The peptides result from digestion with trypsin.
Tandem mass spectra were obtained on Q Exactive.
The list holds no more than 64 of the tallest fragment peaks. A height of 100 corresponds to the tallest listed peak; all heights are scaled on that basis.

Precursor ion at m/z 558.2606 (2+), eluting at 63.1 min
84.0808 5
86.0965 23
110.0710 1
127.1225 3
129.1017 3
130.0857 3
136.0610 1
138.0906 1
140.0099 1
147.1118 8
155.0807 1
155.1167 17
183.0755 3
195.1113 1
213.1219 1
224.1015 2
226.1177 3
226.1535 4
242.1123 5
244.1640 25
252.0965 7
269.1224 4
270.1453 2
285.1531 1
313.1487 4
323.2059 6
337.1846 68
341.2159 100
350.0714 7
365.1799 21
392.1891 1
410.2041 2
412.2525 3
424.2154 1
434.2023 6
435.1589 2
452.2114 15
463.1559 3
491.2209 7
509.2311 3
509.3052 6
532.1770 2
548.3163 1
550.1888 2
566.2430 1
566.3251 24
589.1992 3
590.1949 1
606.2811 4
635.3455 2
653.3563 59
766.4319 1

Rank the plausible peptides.
[-17.0265]-QAS[+79.9663]ISGPAPPK
Reliability: confident, 99%

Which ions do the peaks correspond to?
84.08: imm K-NH3
86.10: imm L/I
129.10: y1-H2O
130.09: y1-NH3
147.11: y1
155.08: a2
183.08: b2
195.11: PP internal
224.10: SGP-H2O internal
226.12: GPA internal
226.15: y2-H2O
242.11: SGP internal
244.16: y2
252.10: b3-H3PO4
313.15: SGPA internal
323.21: y3-H2O
341.22: y3
350.07: b3
365.18: b4-H3PO4
412.25: y4
435.16: a4
452.21: b5-H3PO4
463.16: b4
509.23: b6-H3PO4
509.31: y5
532.18: b5-H2O
550.19: b5
566.33: y6
589.20: b6-H2O
606.28: b7-H3PO4
635.35: y7-H2O
653.36: y7

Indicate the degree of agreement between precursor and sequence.
Calculated m/z 558.2603 implies an error of +0.6 ppm.

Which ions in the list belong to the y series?
y1, y2, y3, y4, y5, y6 and y7.